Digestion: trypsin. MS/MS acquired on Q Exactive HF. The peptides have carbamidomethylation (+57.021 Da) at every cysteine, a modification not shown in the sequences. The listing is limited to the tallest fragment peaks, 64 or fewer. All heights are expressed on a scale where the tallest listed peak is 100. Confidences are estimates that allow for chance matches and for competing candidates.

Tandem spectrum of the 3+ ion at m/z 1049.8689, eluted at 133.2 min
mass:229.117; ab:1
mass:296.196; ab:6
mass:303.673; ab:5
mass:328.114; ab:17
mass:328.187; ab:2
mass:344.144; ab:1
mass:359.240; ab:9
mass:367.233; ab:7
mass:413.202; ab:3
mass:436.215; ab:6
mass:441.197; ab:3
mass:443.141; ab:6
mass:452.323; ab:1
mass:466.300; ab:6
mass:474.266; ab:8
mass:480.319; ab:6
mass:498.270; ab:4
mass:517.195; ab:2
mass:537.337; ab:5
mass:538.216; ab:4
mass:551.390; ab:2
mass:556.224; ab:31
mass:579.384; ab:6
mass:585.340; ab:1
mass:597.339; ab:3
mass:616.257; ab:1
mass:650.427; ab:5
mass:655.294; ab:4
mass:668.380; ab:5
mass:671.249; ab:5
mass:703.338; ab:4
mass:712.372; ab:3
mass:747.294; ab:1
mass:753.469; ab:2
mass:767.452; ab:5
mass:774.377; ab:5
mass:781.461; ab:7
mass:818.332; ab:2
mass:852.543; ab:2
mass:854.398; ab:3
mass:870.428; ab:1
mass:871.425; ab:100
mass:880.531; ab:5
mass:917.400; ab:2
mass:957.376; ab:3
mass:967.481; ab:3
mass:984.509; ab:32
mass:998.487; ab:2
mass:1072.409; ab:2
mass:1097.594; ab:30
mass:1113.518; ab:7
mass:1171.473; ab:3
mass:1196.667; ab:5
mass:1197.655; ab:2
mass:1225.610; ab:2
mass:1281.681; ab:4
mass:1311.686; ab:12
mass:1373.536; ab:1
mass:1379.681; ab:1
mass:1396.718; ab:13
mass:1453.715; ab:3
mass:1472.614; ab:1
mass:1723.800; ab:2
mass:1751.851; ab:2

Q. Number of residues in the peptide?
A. Its length is 30 residues.

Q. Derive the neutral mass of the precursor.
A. Multiplying (m/z − 1.00728) by 3 gives a neutral mass of 3146.585 Da.

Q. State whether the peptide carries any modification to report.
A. No.

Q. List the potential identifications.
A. LGIPVVAMVDTNADPDDIDVIIPANDDAIR (confidence 99%)

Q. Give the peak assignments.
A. {"229.117": "internal DI", "296.196": "internal PVV", "328.114": "internal DPD", "328.187": "internal IDV", "344.144": "internal DDI", "359.240": "y(3)", "367.233": "internal GIPV", "436.215": "y(8)(2+)", "441.197": "internal PDDI", "443.141": "internal DPDD", "452.323": "a(5)", "474.266": "y(4)", "480.319": "b(5)", "498.270": "internal PVVAM", "551.390": "a(6)", "556.224": "internal PDDID", "579.384": "b(6)", "597.339": "internal PVVAMV", "650.427": "b(7)", "655.294": "internal PDDIDV", "703.338": "y(6)", "753.469": "a(8)", "774.377": "y(7)", "781.461": "b(8)", "854.398": "y(8)-NH3", "871.425": "y(8)", "880.531": "b(9)", "967.481": "y(9)-NH3", "984.509": "y(9)", "1097.594": "y(10)", "1196.667": "y(11)", "1281.681": "b(13)", "1311.686": "y(12)", "1379.681": "b(14)-NH3", "1396.718": "b(14)", "1723.800": "b(17)", "1751.851": "y(16)"}